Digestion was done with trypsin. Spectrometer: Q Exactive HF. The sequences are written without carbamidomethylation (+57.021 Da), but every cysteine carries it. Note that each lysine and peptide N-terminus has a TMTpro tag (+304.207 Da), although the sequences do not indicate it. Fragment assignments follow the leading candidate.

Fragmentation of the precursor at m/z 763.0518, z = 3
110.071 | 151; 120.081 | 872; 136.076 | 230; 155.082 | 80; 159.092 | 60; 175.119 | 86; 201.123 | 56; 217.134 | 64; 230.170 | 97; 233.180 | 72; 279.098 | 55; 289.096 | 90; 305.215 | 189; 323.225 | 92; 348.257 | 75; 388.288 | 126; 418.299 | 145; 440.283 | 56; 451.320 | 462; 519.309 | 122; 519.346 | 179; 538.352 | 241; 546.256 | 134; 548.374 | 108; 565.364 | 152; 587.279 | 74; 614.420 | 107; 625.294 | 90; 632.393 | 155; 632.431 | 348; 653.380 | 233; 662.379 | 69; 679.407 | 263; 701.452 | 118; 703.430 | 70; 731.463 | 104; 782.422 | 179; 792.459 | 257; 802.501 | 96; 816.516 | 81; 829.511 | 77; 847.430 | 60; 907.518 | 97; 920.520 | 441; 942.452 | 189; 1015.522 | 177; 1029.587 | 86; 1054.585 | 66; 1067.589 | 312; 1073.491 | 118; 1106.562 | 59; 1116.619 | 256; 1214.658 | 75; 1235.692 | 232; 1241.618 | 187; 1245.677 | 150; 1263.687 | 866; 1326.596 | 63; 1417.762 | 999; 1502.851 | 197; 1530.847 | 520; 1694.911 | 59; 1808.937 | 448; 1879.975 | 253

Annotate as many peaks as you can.
* 451.320 = y1
* 538.352 = y2
* 653.380 = y3
* 782.422 = y4
* 942.452 = y5
* 1073.491 = y6
* 418.299 = b1
* 519.346 = b2
* 632.431 = b3
* 792.459 = b4
* 920.520 = b5
* 1067.589 = b6
* 1214.658 = b7
* 614.420 = b3-H2O
* 120.081 = immonium F
* 305.215 = intact tag

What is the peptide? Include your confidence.
ITLCQFFMCEDSK (99%)

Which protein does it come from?
Ubiquitin associated and SH3 domain containing, B (Ubash3b, A0A8I5YC04), residues 88 to 100.

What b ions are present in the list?
b1, b2, b3, b4, b5, b6 and b7.

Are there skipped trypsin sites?
No site was missed.